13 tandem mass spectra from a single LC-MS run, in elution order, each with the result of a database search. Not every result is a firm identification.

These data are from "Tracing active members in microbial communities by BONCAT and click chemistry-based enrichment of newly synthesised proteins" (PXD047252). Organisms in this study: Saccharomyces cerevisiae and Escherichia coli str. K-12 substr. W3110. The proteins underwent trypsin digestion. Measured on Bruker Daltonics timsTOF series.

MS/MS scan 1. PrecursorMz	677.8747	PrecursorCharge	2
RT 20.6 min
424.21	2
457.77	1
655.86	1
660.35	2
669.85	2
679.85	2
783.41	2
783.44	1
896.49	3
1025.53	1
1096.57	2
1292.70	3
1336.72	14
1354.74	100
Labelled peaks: 783.41 y7-NH3 | 896.49 y8-NH3 | 1025.53 y9-NH3 | 1096.57 y10-NH3 | 1354.74 prec
Best candidate: QLAELPRAETAR - tentative

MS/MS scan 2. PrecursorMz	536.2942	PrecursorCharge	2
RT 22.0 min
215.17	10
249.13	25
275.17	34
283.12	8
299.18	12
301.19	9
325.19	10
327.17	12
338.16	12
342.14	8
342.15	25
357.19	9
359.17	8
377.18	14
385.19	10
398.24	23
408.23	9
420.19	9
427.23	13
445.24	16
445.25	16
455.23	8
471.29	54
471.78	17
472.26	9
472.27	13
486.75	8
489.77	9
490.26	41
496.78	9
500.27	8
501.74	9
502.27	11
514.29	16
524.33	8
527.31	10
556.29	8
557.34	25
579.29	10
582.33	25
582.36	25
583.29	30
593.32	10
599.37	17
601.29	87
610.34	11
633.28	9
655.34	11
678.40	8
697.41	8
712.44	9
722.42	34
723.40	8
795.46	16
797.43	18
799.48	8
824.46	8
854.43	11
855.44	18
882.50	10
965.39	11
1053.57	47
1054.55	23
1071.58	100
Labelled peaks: none
Best candidate: unknown

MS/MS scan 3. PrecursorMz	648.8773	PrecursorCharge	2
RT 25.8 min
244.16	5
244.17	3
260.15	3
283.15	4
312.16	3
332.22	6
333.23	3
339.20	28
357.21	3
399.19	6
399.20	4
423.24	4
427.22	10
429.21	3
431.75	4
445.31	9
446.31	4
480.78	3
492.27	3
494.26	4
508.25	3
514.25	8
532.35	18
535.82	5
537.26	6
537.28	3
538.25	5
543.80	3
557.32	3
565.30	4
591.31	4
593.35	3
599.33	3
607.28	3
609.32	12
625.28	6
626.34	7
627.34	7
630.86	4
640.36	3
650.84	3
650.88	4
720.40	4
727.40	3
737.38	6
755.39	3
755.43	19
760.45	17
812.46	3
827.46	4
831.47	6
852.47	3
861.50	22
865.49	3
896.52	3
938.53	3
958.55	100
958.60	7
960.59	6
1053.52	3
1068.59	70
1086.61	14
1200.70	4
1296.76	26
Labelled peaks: none
Best candidate: no peptide assigned

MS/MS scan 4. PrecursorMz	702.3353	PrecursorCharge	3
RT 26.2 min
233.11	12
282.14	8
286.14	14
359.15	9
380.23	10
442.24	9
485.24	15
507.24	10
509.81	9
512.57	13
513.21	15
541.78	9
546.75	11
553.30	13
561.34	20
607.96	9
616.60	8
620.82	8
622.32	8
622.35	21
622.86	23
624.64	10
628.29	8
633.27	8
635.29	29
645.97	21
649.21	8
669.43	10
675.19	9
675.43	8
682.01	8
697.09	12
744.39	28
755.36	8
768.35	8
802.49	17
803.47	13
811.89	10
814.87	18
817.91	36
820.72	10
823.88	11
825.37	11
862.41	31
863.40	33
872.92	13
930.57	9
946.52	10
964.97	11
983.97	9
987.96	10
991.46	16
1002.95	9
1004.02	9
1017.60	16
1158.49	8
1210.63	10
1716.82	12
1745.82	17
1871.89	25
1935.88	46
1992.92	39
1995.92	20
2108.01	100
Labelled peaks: none
Best candidate: not identified

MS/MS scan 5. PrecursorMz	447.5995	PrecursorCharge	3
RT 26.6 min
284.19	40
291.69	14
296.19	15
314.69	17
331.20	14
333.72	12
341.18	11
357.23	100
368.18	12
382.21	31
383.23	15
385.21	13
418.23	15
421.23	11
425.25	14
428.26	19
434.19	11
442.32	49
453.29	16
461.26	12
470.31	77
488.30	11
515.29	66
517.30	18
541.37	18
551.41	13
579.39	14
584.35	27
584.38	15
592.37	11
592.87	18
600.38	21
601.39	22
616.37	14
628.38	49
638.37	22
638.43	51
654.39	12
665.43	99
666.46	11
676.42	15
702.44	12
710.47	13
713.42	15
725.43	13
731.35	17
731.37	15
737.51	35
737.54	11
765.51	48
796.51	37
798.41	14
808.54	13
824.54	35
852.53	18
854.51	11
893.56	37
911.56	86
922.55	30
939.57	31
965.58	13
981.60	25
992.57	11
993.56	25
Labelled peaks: 331.20 y3 | 418.23 y4 | 517.30 y5 | 616.37 y6 | 713.42 y7 | 515.29 b5 | 628.38 b6 | 314.69 b6++ | 725.43 b7 | 965.58 y9-NH3 | 341.18 b4-H2O | 453.29 b9-H2O++ | 992.57 b10-H2O | 993.56 b10-NH3 | 600.38 a6
Best candidate: SASIRIPVVSSPK - confident

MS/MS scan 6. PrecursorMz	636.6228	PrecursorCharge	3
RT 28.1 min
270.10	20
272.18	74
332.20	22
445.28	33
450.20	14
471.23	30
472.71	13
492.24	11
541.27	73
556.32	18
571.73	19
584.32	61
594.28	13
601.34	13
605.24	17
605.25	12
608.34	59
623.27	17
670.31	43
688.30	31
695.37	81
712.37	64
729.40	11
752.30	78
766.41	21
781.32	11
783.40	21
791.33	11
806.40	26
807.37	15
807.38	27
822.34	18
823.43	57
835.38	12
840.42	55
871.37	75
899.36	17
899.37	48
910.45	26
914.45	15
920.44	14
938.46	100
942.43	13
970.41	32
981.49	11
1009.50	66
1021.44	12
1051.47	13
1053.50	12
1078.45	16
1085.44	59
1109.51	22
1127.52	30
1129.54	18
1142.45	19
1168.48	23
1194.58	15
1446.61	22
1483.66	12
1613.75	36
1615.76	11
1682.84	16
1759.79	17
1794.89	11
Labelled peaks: 332.20 y3 | 445.28 y4 | 608.34 y5 | 695.37 y6 | 766.41 y7 | 823.43 y8 | 938.46 y9 | 1009.50 y10 | 1613.75 y15 | 807.38 y15++ | 623.27 b5 | 752.30 b6 | 899.37 b7 | 450.20 b7++ | 970.41 b8 | 1085.44 b9 | 1142.45 b10 | 571.73 b10++ | 806.40 y8-NH3 | 920.44 y9-H2O | 605.25 b5-H2O | 688.30 b6-CH4SO | 1021.44 b9-CH4SO | 871.37 a7
Best candidate: FM[Oxidation]GRDEFADGASYLQGK - confident

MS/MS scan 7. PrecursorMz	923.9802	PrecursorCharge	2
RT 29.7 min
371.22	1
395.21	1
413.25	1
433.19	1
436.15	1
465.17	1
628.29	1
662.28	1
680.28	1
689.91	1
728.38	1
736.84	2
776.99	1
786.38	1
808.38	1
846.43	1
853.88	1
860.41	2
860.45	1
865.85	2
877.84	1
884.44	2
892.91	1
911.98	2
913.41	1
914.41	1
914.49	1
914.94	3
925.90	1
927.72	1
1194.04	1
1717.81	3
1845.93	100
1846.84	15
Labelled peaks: none
Best candidate: no peptide assigned

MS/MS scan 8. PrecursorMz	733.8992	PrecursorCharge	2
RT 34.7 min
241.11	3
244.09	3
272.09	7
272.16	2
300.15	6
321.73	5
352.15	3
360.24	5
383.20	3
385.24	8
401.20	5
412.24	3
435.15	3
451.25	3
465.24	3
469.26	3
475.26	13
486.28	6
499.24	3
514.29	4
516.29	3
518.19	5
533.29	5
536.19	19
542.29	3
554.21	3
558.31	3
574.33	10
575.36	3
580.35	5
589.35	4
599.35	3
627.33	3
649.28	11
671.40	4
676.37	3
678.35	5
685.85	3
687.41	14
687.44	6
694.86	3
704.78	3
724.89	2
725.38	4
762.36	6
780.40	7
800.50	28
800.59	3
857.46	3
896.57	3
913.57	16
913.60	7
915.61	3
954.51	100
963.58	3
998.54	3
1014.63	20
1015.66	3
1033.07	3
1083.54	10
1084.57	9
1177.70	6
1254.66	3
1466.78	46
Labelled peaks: none
Best candidate: unidentified
A peptide near this m/z would explain some peaks: LTGLEPGELFVHR [z=2] - 385.24 b4 | 558.31 y4 | 671.40 y5 | 857.46 y7 | 954.51 y8

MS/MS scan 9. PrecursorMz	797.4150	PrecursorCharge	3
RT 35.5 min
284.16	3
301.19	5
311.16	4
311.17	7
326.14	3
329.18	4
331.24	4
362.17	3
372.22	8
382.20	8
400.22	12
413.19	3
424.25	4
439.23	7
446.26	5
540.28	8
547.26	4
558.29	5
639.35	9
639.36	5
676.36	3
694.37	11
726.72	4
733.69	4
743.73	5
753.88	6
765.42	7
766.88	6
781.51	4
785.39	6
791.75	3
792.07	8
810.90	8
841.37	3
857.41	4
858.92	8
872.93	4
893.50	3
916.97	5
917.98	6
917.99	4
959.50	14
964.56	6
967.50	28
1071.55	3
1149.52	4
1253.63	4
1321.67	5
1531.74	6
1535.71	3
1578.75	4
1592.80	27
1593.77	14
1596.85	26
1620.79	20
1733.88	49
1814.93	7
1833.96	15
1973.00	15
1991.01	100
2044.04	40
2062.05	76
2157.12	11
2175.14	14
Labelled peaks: 331.24 y3 | 446.26 y4 | 694.37 y6 | 765.42 y7 | 893.50 y8 | 753.88 y14++ | 1620.79 y15 | 810.90 y15++ | 1733.88 y16 | 916.97 y17++ | 967.50 y18++ | 1991.01 y19 | 2062.05 y20 | 2175.14 y21 | 329.18 b4 | 400.22 b5 | 558.29 b7 | 676.36 y6-H2O | 858.92 y16-NH3++ | 1814.93 y17-H2O | 1973.00 y19-H2O | 2044.04 y20-H2O | 2157.12 y21-H2O | 311.17 b4-H2O | 382.20 b5-H2O | 439.23 b6-H2O | 540.28 b7-H2O | 639.35 b8-H2O | 301.19 a4 | 372.22 a5 | 791.75 prec-NH3+++ | 792.07 prec-NH3+++ isotope
Best candidate: SGALAGTVLNDANNQAKATFDLAK - confident

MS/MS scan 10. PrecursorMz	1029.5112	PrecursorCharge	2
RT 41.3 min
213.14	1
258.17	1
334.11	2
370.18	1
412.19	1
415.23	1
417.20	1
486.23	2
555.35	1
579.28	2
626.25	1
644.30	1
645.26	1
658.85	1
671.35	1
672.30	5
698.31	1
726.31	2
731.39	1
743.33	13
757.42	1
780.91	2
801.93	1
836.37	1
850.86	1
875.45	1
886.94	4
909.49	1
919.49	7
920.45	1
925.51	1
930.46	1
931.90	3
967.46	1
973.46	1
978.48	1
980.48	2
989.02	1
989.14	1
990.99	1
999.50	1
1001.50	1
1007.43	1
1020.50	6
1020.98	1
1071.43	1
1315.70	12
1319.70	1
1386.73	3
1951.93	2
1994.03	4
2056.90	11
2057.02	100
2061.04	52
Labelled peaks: 579.28 y5 | 919.49 y8 | 1315.70 y12 | 1386.73 y13 | 886.94 y17++ | 486.23 b4 | 672.30 b6 | 743.33 b7 | 644.30 a6 | 1020.50 prec-H2O++
Best candidate: WVEAGEAPADINLLGEM[Oxidation]VK - fairly confident

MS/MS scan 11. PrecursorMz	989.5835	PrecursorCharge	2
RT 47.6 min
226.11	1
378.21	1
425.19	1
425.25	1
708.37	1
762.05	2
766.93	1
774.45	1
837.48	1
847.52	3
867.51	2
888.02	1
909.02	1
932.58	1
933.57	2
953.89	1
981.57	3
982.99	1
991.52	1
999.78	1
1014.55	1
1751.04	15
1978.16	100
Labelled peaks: 847.52 y16++ | 1751.04 y17 | 837.48 b9 | 888.02 b17++ | 867.51 y17-NH3++ | 1978.16 prec
Best candidate: NIGPAGLTIVIVREDLLGK - fairly confident

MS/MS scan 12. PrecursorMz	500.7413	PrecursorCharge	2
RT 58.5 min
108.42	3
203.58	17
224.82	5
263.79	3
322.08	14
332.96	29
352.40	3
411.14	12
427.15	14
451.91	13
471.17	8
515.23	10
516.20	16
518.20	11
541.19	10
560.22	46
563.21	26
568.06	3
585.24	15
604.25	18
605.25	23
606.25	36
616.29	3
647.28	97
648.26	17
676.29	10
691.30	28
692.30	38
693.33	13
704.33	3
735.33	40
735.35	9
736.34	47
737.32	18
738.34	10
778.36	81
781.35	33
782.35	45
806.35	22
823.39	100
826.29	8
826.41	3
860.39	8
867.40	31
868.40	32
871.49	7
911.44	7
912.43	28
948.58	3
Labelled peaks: none
Best candidate: none found

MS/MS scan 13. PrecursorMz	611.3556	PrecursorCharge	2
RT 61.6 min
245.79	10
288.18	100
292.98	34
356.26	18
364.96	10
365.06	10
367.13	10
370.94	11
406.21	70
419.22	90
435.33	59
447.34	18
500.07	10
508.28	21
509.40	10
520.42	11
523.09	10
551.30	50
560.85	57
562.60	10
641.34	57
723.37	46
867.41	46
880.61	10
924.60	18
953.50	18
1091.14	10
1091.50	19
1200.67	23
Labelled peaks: none
Best candidate: none found